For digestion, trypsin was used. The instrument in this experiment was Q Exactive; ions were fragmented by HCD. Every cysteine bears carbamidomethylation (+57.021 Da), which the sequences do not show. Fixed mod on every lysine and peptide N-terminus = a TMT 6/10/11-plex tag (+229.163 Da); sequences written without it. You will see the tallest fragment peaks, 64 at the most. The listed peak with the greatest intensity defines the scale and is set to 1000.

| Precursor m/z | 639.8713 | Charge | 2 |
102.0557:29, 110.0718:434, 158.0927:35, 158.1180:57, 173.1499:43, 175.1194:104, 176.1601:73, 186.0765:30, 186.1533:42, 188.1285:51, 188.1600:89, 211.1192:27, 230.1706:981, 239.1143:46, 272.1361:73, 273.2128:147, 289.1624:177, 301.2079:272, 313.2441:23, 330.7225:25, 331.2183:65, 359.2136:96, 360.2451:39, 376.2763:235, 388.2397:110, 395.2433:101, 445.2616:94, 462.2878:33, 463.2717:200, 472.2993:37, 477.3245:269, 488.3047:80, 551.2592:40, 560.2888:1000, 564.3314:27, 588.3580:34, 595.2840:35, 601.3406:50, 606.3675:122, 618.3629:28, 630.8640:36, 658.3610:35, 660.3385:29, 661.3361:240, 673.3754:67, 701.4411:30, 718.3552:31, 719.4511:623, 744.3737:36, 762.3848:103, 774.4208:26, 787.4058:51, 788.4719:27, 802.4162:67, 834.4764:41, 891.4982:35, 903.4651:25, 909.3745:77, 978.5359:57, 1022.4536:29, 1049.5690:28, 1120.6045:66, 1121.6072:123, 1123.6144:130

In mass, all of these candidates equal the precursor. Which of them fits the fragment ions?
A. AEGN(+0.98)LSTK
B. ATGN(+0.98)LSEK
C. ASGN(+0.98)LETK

Option C: ASGN(+0.98)LETK. b and y ions matched in the spectrum: 6 for A, 5 for B and 14 for C.

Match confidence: 0.95
What each peak is: imm(E) (102.0557) | cleaved tag (230.1706) | a1 (273.2128) | b1 (301.2079) | a2 (360.2451) | y1 (376.2763) | b2 (388.2397) | b3 (445.2616) | y2 (477.3245) | b4 (560.2888) | y3-H2O (588.3580) | y3 (606.3675) | precursor-H2O(2+) (630.8640) | b5 (673.3754) | y4-H2O (701.4411) | y4 (719.4511) | a6 (774.4208) | b6 (802.4162) | y5 (834.4764) | y6 (891.4982) | b7 (903.4651) | y7 (978.5359)